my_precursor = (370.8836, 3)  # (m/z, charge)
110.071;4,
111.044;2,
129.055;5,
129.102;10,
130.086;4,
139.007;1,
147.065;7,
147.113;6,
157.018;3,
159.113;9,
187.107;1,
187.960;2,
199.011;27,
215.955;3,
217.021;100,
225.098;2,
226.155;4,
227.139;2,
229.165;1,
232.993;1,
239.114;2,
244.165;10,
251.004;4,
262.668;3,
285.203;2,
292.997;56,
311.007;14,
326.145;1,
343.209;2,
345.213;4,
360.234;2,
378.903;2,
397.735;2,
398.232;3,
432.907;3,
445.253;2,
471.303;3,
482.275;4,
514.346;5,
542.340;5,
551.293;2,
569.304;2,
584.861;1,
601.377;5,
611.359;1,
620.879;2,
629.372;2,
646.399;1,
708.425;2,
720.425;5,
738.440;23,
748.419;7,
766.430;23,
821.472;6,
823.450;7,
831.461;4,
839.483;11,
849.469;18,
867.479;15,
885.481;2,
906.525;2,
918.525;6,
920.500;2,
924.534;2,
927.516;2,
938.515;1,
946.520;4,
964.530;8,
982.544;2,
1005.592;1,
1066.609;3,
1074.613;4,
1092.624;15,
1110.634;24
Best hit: SVRKASHTPK
Confidence in the match: 0.99
Formula: C47H83N17O14; Intensity explained: 42%
Ions assigned: y1 (147.113) | y2 (244.165) | y3 (345.213) | y4 (482.275) | y5 (569.304) | y8 (924.534) | b2 (187.107) | b3 (343.209) | b4 (471.303) | b5 (542.340) | b6 (629.372) | b7 (766.430) | b8 (867.479) | b9 (964.530) | y1-18 (129.102) | y1-17 (130.086) | y2-18 (226.155) | y2-17 (227.139) | y5-18 (551.293) | y8-18 (906.525) | y9-18 (1005.592) | b5-18^2+ (262.668) | b6-18 (611.359) | b7-18 (748.419) | b8-18 (849.469) | b9-18 (946.520) | a2 (159.113) | a5 (514.346) | a6 (601.377) | a7 (738.440) | a8 (839.483) | parent (1110.634) | SHT internal (326.145) | imm H (110.071)

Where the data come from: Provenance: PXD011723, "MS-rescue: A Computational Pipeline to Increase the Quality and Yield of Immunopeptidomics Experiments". Source organism: Homo sapiens. No protease was added before measurement. The mass spectrometer used for acquisition was Orbitrap Fusion Lumos.